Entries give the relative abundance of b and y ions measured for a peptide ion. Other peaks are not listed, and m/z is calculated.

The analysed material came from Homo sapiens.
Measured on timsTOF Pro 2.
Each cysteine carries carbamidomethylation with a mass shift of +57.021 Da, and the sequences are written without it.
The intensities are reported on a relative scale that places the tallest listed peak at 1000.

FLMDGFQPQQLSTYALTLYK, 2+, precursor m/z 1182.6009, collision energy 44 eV
(423.260,690) = y3
(564.249,676) = b5
(637.392,338) = y5
(711.317,563) = b6
(839.376,774) = b7
(972.540,1000) = y8
(1059.572,324) = y9

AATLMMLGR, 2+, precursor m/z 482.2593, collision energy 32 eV
(232.140,392) = y2
(244.129,357) = b3
(345.224,264) = y3
(357.213,353) = b4
(476.265,238) = y4
(607.305,1000) = y5
(720.390,335) = y6
(821.437,194) = y7
(892.474,137) = y8

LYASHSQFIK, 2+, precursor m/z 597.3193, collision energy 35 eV
(277.155,500) = b2
(435.224,511) = b4
(535.324,96) = y4
(572.283,245) = b5
(622.356,617) = y5
(659.315,415) = b6
(759.415,915) = y6
(787.373,372) = b7
(846.447,500) = y7
(917.484,1000) = y8
(934.442,277) = b8
(1047.526,542) = b9
(1080.547,372) = y9

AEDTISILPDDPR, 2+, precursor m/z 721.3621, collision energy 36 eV
(272.172,203) = y2
(316.114,313) = b3
(387.199,374) = y3
(417.162,345) = b4
(502.226,203) = y4
(530.246,278) = b5
(599.278,1000) = y5
(617.278,231) = b6
(712.362,349) = y6
(730.362,246) = b7
(825.446,302) = y7
(843.446,214) = b8
(912.479,370) = y8
(1025.563,174) = y9
(1126.610,171) = y10
(1241.637,271) = y11

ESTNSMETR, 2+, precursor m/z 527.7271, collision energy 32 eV
(276.167,527) = y2
(405.209,393) = y3
(536.250,1000) = y4
(623.282,607) = y5
(737.325,500) = y6
(838.372,80) = y7

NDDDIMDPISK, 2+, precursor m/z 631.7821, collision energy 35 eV
(230.077,855) = b2
(345.104,733) = b3
(444.282,645) = y4
(460.131,578) = b4
(690.349,378) = y6
(803.433,1000) = y7
(918.460,222) = y8
(1029.419,355) = b9
(1033.487,278) = y9

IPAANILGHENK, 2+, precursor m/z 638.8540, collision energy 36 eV
(353.218,480) = b4
(390.198,638) = y3
(467.261,402) = b5
(527.257,283) = y4
(580.345,480) = b6
(584.279,1000) = y5
(693.429,197) = b7
(697.363,914) = y6
(810.447,386) = y7
(924.490,205) = y8
(995.527,165) = y9
(1066.564,590) = y10
(1163.617,79) = y11